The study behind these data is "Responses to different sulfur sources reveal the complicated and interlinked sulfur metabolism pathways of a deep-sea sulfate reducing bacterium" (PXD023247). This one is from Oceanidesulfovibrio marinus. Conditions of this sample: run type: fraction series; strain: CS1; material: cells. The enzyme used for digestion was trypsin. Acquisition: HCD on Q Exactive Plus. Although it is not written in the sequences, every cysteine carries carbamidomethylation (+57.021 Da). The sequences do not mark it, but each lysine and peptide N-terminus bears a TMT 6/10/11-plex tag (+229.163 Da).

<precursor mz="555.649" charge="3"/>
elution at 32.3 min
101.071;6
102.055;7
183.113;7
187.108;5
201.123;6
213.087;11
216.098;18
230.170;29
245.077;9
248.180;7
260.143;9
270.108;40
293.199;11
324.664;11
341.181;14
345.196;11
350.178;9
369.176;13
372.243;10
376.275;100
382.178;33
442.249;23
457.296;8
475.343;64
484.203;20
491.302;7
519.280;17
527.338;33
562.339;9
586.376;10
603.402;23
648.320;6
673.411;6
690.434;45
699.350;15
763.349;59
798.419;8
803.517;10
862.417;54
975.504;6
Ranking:
1. AAM(ox)EDVLSQVK | very strong, 99%
PTMs: oxidation on M3
Formula: C66[13C]8H127N15[15N]2O23S
Calculated mass: 1663.9221 Da
From protein: Hydantoinase/oxoprolinase family protein (DQK91_07340, A0A6P1ZMB1)
Residues: 41-51
Measured neutral mass: 1663.925 Da
Residues whose order the peaks leave open: A1-A2
What each peak is:
- 101.071: imm(Q)
- 102.055: imm(E)
- 183.113: int LS-H2O
- 201.123: int LS
- 216.098: int SQ
- 230.170: tag ion
- 245.077: int ED
- 372.243: b2
- 376.275: y1
- 475.343: y2
- 519.280: b3
- 586.376: y3-NH3
- 603.402: y3
- 648.320: b4
- 673.411: y4-NH3
- 690.434: y4
- 699.350: b5-CH4SO
- 763.349: b5
- 798.419: b6-CH4SO
- 803.517: y5
- 862.417: b6
- 975.504: b7